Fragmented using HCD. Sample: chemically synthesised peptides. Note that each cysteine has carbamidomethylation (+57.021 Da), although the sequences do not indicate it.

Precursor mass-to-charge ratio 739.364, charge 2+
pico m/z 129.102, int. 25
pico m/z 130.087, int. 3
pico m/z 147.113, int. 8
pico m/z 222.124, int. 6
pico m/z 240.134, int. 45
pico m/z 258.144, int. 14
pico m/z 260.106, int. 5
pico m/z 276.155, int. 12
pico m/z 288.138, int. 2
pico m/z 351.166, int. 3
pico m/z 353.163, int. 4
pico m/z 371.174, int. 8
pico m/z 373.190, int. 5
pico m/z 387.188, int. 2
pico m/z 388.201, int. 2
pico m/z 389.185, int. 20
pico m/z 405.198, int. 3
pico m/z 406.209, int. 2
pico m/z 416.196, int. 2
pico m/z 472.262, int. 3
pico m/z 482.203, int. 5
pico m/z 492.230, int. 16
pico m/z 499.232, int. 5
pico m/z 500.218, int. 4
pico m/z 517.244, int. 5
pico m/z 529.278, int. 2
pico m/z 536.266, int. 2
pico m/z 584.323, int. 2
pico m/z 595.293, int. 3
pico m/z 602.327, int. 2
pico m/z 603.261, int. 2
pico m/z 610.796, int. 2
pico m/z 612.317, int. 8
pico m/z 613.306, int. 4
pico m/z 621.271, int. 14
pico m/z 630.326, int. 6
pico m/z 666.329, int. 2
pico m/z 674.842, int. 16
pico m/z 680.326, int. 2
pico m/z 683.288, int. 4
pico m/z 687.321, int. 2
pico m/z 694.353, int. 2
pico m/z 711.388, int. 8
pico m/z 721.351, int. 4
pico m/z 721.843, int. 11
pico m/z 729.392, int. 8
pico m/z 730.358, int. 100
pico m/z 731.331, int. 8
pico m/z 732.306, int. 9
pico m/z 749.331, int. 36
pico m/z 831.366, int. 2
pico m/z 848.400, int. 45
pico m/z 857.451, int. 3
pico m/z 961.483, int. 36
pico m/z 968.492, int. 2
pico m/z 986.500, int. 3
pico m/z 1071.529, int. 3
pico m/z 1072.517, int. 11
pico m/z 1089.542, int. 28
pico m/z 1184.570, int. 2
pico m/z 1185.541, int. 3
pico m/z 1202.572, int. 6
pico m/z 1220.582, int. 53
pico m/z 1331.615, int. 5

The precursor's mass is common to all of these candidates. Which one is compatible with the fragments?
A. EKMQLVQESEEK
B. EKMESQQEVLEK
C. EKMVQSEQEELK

A
b and y ions matched: 21 for A, 10 for B and 9 for C.

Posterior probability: 99%
Labelled peaks:
y1 147.113
y2 276.155
y3 405.198
y4 492.230
y5 621.271
y6 749.331
y7 848.400
y8 961.483
y9 1089.542
y10 1220.582
y10 2+ 610.796
y11 2+ 674.842
b2 258.144
b3 389.185
b4 517.244
b5 630.326
b6 729.392
b7 857.451
b8 986.500
b10 1202.572
b11 1331.615
y1-H2O 129.102
y1-NH3 130.087
y3-H2O 387.188
y5-H2O 603.261
y6-NH3 732.306
y7-NH3 831.366
y9-H2O 1071.529
y9-NH3 1072.517
y9-H2O 2+ 536.266
y11-NH3 2+ 666.329
b2-H2O 240.134
b3-H2O 371.174
b4-H2O 499.232
b4-NH3 500.218
b5-H2O 612.317
b5-NH3 613.306
b6-H2O 711.388
b8-H2O 968.492
b10-H2O 1184.570
b10-NH3 1185.541
p-H2O 2+ 730.358
internal MQ 260.106
internal MQL 373.190
internal KMQ 388.201
internal MQLV 472.262